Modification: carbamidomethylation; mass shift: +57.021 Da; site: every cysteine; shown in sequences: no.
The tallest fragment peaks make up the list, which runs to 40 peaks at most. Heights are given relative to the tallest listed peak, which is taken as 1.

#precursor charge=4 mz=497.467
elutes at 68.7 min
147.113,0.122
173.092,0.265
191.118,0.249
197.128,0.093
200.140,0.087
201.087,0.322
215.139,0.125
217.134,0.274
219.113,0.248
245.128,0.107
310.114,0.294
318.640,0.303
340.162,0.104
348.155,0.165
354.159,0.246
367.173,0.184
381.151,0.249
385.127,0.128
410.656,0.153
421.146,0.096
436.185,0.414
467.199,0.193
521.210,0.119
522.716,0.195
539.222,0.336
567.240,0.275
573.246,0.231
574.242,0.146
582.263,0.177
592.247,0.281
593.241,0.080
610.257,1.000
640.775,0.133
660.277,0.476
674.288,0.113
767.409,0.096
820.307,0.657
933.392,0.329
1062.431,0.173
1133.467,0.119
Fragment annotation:
y1 +K: 147.113
y3 +CE: 436.185
y4 +H: 573.246
y5 +S: 660.277
y6 +C: 820.307
y6++: 410.656
y7 +L: 933.392
y7++: 467.199
y8 +E: 1062.431
y9 +A: 1133.467
y9++: 567.240
y10++ +F: 640.775
b3 +TQH: 367.173
b5 +GD: 539.222
b6 +A: 610.257
b7++ +P: 354.159
y8-H2O++: 522.716
b5-H2O: 521.210
b6-H2O: 592.247
a6: 582.263
int AE-CO: 173.092
int FA-CO: 191.118
int AE: 201.087
int PF-CO: 217.134
int FA: 219.113
int PF: 245.128
int HGD: 310.114
int FAE: 348.155
int HGDA: 381.151
int CSH: 385.127
Peptide call: TQHGDAPFAELCSHCEK (secure)
Mods: only the fixed ones; Chemical formula: C82H123N25O29S2; Monoisotopic mass: 1985.8360 Da; Matched intensity: 87%; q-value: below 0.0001; Observed mass: 1985.839 Da

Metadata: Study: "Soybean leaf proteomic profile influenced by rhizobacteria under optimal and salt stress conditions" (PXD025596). Sample source (organism): Glycine max. Leaf protein extracted with a plant total protein kit after methanol/acetone washes, tryptic digestion, shotgun LC-MS/MS on Orbitrap, Mascot search against soybean RefSeq. Sample conditions: material: leaf; setting: growth chamber, vermiculite; time: 28 days after planting. Digest: trypsin. Acquisition was done on Q Exactive HF.